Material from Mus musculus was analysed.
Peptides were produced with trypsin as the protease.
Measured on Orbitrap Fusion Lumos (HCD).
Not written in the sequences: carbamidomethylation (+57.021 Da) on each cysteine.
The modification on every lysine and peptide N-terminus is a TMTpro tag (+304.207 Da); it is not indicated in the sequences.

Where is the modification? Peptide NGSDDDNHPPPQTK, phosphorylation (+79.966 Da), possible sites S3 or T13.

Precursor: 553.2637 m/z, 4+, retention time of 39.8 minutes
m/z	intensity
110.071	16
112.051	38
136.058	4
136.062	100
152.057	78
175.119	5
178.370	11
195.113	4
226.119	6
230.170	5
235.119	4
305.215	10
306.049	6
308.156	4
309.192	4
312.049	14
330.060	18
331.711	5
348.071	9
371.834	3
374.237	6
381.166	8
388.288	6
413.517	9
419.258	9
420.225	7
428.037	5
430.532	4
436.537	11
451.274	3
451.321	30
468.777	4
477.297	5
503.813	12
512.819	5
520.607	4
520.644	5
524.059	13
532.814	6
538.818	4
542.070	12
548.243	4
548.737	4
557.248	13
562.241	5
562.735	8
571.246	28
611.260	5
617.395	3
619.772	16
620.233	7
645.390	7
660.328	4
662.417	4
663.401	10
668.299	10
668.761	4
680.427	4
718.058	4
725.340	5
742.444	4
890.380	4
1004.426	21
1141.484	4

The location is S3: NGS(ph)DDDNHPPPQTK. S3, not T13, is consistent with b8²⁺ at 620.233, b9²⁺ at 668.761 and y3 at 680.427.

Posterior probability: 0.99
Matched peaks: H immonium (110.071) | whole tag (305.215) | y3-H2O²⁺ (331.711) | b1 (419.258) | int PPPQ (420.225) | y1 (451.321) | b8-H3PO4²⁺ (571.246) | b9-H3PO4²⁺ (619.772) | b8²⁺ (620.233) | b4-H3PO4 (660.328) | y3-H2O (662.417) | y3-NH3 (663.401) | b10-H3PO4²⁺ (668.299) | b9²⁺ (668.761) | y3 (680.427) | b6-H3PO4 (890.380) | b7-H3PO4 (1004.426) | b8-H3PO4 (1141.484)